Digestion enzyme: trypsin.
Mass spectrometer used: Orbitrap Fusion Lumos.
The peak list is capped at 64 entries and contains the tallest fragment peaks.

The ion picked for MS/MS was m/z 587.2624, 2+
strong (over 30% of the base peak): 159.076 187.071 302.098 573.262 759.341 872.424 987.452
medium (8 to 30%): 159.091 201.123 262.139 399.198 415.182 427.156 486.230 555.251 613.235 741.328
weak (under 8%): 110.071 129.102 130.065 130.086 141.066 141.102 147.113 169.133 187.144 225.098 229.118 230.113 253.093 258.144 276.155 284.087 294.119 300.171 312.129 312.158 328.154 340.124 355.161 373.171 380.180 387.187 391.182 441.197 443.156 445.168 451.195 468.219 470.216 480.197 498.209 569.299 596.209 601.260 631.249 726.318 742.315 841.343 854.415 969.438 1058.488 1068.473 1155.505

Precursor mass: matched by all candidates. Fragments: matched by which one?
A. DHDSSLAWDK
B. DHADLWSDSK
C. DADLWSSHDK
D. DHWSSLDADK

C, namely DADLWSSHDK. b and y ions matched in the spectrum: 5 for A, 3 for B, 13 for C and 7 for D.

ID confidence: high
Fragment matches:
- imm(H), 110.071
- y1-18, 129.102
- y1-17, 130.086
- y1, 147.113
- a2, 159.076
- imm(W), 159.091
- b2, 187.071
- DL-28 internal, 201.123
- SH internal, 225.098
- DL internal, 229.118
- HD internal, 253.093
- y2, 262.139
- b3-18, 284.087
- SSH-18 internal, 294.119
- LW internal, 300.171
- b3, 302.098
- SSH internal, 312.129
- SHD internal, 340.124
- a4, 387.187
- y3, 399.198
- b4, 415.182
- SSHD internal, 427.156
- y4-18, 468.219
- y4, 486.230
- WSSH internal, 498.209
- y5-18, 555.251
- y5, 573.262
- b5, 601.260
- y6-18, 741.328
- y6-17, 742.315
- y6, 759.341
- y7-18, 854.415
- y7, 872.424
- y8-18, 969.438
- y8, 987.452
- y9, 1058.488